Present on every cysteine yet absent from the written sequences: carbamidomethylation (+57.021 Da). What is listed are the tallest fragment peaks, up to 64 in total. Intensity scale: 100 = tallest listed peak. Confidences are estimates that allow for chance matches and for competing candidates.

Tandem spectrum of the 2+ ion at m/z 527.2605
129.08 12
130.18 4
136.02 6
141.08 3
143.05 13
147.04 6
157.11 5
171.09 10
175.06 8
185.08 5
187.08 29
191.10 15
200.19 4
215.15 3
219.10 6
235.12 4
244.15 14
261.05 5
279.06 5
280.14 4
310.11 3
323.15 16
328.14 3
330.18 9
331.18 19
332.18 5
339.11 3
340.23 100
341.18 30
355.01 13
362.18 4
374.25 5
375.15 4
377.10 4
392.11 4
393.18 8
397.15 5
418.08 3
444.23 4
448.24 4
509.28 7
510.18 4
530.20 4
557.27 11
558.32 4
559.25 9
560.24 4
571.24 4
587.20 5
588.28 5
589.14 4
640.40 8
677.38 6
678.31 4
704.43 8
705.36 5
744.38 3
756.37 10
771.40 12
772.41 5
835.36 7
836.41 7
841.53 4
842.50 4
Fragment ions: y3 331.18 | a2 191.10 | y2 244.15 | y1-18 129.08 | y5 557.27 | y6 704.43 | y7 835.36 | b2 219.10 | y1 147.04 | y4 444.23 | y5 isotope 558.32
Proposed peptide: SMMM[Oxidation]LLSPK - very strong
Calculated mass: 1052.5068 Da
Mass error: -0.4 ppm
Matched intensity: 19%
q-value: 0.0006
Organism: Trichodesmium erythraeum
Residues whose order the peaks leave open: S1-M2

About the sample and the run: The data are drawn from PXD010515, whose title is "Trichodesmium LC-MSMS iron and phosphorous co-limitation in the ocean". The sample analysed here came from Trichodesmium erythraeum IMS101. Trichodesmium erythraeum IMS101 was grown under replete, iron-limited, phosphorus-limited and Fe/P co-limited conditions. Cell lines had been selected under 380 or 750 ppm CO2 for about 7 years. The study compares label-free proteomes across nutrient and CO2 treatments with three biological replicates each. Conditions of this sample: strain: IMS101. Digested with trypsin. These spectra were measured on Orbitrap Fusion. Fragment masses are of low resolution, good to about 0.5 m/z.